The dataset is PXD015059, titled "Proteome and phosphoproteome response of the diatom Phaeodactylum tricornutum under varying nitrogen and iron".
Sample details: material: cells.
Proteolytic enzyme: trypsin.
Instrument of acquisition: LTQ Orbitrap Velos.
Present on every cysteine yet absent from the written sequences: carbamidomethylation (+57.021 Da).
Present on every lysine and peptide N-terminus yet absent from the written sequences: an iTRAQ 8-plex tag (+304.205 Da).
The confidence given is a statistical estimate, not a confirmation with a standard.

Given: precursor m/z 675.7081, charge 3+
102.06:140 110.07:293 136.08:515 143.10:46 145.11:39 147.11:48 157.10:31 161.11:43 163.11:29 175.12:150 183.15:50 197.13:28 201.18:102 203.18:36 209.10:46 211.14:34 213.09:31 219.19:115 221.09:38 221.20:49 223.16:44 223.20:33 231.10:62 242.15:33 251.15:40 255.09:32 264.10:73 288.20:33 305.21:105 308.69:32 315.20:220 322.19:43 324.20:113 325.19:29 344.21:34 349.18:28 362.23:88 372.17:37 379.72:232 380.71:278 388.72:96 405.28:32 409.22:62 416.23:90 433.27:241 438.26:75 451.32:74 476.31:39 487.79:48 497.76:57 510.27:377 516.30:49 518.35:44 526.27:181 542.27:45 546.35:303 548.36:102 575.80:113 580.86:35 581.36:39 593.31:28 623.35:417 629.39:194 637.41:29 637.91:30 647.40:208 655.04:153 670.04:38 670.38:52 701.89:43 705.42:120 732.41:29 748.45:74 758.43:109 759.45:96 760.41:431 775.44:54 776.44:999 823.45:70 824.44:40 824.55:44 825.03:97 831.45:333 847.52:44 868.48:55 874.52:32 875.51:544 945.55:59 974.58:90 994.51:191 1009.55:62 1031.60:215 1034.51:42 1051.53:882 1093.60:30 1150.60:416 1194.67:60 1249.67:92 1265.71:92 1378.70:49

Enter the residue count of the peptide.
16 residues in total.

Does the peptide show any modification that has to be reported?
None.

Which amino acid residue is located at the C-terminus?
Arginine [R].

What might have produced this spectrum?
1. GALTEVVGYAHLTSFR, 0.99

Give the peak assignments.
{"imm E": 102.06, "imm H": 110.07, "imm Y": 136.08, "int VG": 157.10, "y1": 175.12, "int AH": 209.10, "int TE-H2O": 213.09, "int GY": 221.09, "int HL-CO": 223.16, "int TE": 231.10, "int HL": 251.15, "y2": 322.19, "b1": 362.23, "int YAH": 372.17, "y6++": 380.71, "a2": 405.28, "y3": 409.22, "y7++": 416.23, "b2": 433.27, "y8++": 497.76, "y4": 510.27, "a3": 518.35, "y9++": 526.27, "b3": 546.35, "y10++": 575.80, "y5": 623.35, "b4-H2O": 629.39, "b4": 647.40, "precursor-NH3+++": 670.04, "precursor-NH3+++ iso1": 670.38, "b11++": 701.89, "a5": 748.45, "b12++": 758.43, "y6": 760.41, "b5": 776.44, "y15-H2O++": 823.45, "y7": 831.45, "a6": 847.52, "b6": 875.51, "b7": 974.58, "y8": 994.51, "b8": 1031.60, "y9-NH3": 1034.51, "y9": 1051.53, "y10": 1150.60, "b9": 1194.67, "y11": 1249.67, "b10": 1265.71, "y12": 1378.70}

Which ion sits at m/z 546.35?
m/z 546.35 = b3; the first 3 residues (GAL), charge 1+.

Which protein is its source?
Clu domain-containing protein (PHATRDRAFT_43732, B7FT97), residues 71 to 86.

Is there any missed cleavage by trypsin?
Zero.